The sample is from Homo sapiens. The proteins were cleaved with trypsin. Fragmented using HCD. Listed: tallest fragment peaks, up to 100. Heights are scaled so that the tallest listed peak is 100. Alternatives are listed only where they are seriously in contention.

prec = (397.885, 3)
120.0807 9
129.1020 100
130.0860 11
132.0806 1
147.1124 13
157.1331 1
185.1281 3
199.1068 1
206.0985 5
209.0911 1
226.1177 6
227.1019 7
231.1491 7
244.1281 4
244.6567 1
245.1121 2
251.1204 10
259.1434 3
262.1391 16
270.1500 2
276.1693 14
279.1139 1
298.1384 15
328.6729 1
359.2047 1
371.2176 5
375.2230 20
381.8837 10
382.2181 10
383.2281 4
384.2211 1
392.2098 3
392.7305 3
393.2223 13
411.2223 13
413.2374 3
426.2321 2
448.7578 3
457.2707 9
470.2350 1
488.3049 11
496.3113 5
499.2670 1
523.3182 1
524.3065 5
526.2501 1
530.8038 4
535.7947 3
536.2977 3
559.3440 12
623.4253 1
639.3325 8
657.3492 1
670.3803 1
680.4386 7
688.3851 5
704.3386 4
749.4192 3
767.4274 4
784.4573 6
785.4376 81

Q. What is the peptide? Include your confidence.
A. MFKPQ(deam)ALLDK
Reliability: near certain, 99%

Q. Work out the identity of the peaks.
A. imm. F 120.0807 | y1-18 129.1020 | y1-17 130.0860 | y1 147.1124 | internal-AL-28 157.1331 | internal-AL 185.1281 | internal-PQ(deam)-28 199.1068 | internal-PQ(deam) 227.1019 | y2-18 244.1281 | y4^2 244.6567 | y2-17 245.1121 | a2 251.1204 | y2 262.1391 | internal-FK 276.1693 | b2 279.1139 | internal-PQ(deam)A 298.1384 | y3 375.2230 | y7-18^2 384.2211 | parent-17^3 392.2098 | y7^2 393.2223 | internal-PQ(deam)AL 411.2223 | internal-ALLD 413.2374 | internal-KPQ(deam)A 426.2321 | y8-17^2 448.7578 | y8^2 457.2707 | y4 488.3049 | internal-PQ(deam)ALL 524.3065 | y9^2 530.8038 | y5 559.3440 | internal-PQ(deam)ALLD 639.3325 | y6-18 670.3803 | y6 688.3851 | b6 704.3386 | y7-18 767.4274 | y7 785.4376

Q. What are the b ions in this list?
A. b2 and b6.

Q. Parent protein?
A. Fermitin family homolog 2 (FERMT2, Q96AC1), residues 236 to 245.

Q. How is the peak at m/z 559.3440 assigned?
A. That's y5 at m/z 559.3440, in other words the last 5 residues (ALLDK), charge 1+.